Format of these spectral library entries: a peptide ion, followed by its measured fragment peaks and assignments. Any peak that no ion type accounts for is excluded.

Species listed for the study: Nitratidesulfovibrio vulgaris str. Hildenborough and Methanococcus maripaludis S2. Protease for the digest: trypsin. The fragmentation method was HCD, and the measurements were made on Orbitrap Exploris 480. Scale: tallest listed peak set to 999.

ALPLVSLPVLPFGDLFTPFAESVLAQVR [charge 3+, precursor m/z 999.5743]
120.081 128 Imm-F
157.134 24 a2
169.134 35 int PV-CO
175.120 70 y1
183.150 76 int LP-CO
185.129 24 b2
197.129 73 int PV
211.145 134 int LP
217.135 103 int PF-CO
245.130 87 int PF
274.189 62 y2
282.182 75 b3
310.214 283 int PLV
316.168 62 int PFA
395.264 106 b4
397.247 87 int PLVS
402.248 102 y3
417.176 238 int PFGD
423.301 25 int LPLV
445.211 66 int PFAE
466.345 41 a5
473.285 212 y4
494.336 175 b5
510.331 110 int PLVSL
530.263 125 int PFGDL
532.246 21 int PFAES
563.357 146 b6-H2O
581.369 174 b6
586.370 205 y5
608.841 245 y11++
631.315 22 int PFAESV
659.366 117 y12++
666.455 25 a7
676.442 250 b7-H2O
685.439 100 y6
694.455 133 b7
772.471 219 y7
890.581 48 b9
901.514 228 y8
972.552 240 y9
985.653 34 b10-H2O
988.525 81 y18-H2O++
997.527 143 y18++
1003.663 97 b10
1119.616 107 y10
1143.134 33 y21-H2O++
1143.617 53 y21-NH3++
1152.129 56 y21++
1216.675 999 y11
1317.719 254 y12
1419.840 34 b14
1464.789 131 y13
Match confidence: confident